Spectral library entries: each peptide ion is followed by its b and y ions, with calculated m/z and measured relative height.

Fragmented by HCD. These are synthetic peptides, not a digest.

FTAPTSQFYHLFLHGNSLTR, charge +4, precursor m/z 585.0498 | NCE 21
249.12  231 b2
320.16  33 b3
607.31  22 y15+++
641.00  44 y16+++
647.35  22 y6
647.85  22 y11++
673.35  1000 y17+++
697.03  890 y18+++
730.71  110 y19+++
910.47  11 y15++
960.99  11 y16++

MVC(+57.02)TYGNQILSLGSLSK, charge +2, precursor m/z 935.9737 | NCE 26
147.11  60 y1
231.12  220 b2
234.14  230 y2
347.23  110 y3
391.15  460 b3
434.26  140 y4
491.28  560 y5
492.19  190 b4
604.37  250 y6
655.26  100 b5
690.38  70 y13++
691.40  730 y7
712.28  50 b6
740.90  40 y14++
804.48  610 y8
820.92  690 y15++
826.32  50 b7
870.45  50 y16++
917.57  360 y9
954.38  130 b8
1045.63  200 y10
1067.46  120 b9
1159.67  210 y11
1180.55  90 b10
1216.69  1000 y12
1267.58  20 b11
1379.75  440 y13
1437.69  10 b13
1480.80  290 y14
1640.83  90 y15

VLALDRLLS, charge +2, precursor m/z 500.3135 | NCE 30
106.05  20 y1
213.16  330 b2
219.13  20 y2
284.20  70 b3
450.78  10 y8++
488.32  40 y4
603.35  130 y5
668.41  40 b6
716.43  240 y6
781.49  80 b7
787.47  1000 y7
894.58  10 b8
900.55  120 y8

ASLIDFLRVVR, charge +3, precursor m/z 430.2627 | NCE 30
159.08  100 b2
175.12  110 y1
373.26  20 y3
395.26  420 y6++
452.77  440 y7++
509.31  1000 y8++
565.86  940 y9++
609.37  620 y10++

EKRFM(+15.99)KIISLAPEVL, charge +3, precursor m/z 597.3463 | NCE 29
132.10  310 y1
231.17  180 y2
414.25  10 b3
457.27  70 y4
475.27  20 b7++
531.81  30 b8++
575.33  30 b9++
631.87  80 b10++
667.39  690 b11++
688.90  10 y12++
715.91  70 b12++
766.95  60 y13++
780.43  1000 b13++
829.97  250 b14++
949.53  20 b7
1062.61  20 b8
1262.73  10 b10
1333.77  50 b11

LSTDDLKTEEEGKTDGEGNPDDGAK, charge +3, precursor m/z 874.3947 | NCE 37
147.11  320 y1
201.12  310 b2
218.15  110 y2
275.17  750 y3
390.20  560 y4
417.20  110 b4
505.23  120 y5
532.22  250 b5
602.28  1000 y6
645.31  50 b6
652.29  70 y13++
680.80  70 y14++
716.32  100 y7
773.34  420 y8
902.39  60 y9
924.89  140 y18++
959.41  570 y10
988.94  50 y19++
1003.49  50 b9
1010.45  40 b19++
1045.48  40 y20++
1074.43  260 y11
1175.48  330 y12
1254.55  100 y24++
1261.58  70 b11
1360.60  100 y14

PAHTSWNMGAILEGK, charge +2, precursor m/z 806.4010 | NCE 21
147.11  50 y1
204.13  330 y2
306.16  250 b3
333.18  210 y3
407.20  200 b4
446.26  270 y4
494.24  170 b5
559.34  50 y5
680.32  50 b6
687.40  140 y7
704.84  40 b13++
722.36  1000 y13++
757.87  160 y14++
794.36  60 b7
818.44  110 y8
925.40  60 b8
932.49  180 y9
1053.46  130 b10
1118.57  190 y10
1166.54  160 b11
1205.60  260 y11
1279.63  120 b12
1306.65  250 y12
1408.67  110 b13

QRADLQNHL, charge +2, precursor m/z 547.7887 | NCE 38
132.10  30 y1
269.16  420 y2
285.17  80 b2
356.20  60 b3
356.69  40 b6++
383.20  70 y3
471.23  530 b4
482.24  50 b8++
584.32  260 b5
624.35  50 y5
712.37  530 b6
826.42  1000 b7

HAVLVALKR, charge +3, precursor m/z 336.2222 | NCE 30
175.12  370 y1
208.65  50 y3++
209.10  480 b2
244.17  160 y4++
303.21  350 y2
308.17  810 b3
416.30  540 y3
421.26  790 b4
487.34  1000 y4
520.32  160 b5
586.40  210 y5
699.49  80 y6

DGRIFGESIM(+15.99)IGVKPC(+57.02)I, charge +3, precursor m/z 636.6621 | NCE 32
132.10  100 y1
292.13  110 y2
329.16  40 b3
388.19  40 b7++
389.19  1000 y3
393.73  10 y7++
431.71  130 b8++
442.24  60 b4
467.25  100 y8++
488.25  60 b9++
517.28  270 y4
523.79  20 y9++
561.77  100 b10++
589.31  120 b5
616.35  100 y5
646.33  50 b6
660.34  10 y12++
673.37  670 y6
775.37  240 b7
786.45  360 y7
862.41  610 b8
933.49  220 y8
975.49  370 b9
1122.52  150 b10

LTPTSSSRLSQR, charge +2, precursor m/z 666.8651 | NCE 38
175.12  350 y1
215.14  150 b2
303.18  30 y2
373.72  20 y6++
390.21  60 y3
417.23  30 y7++
460.75  40 y8++
503.29  80 y4
511.27  20 y9++
559.80  1000 y10++
579.81  10 b11++
610.32  200 y11++
830.44  30 b8
833.46  10 y7
920.49  30 y8
943.52  10 b9
1021.54  20 y9
1030.55  10 b10
1118.59  110 y10
1158.61  80 b11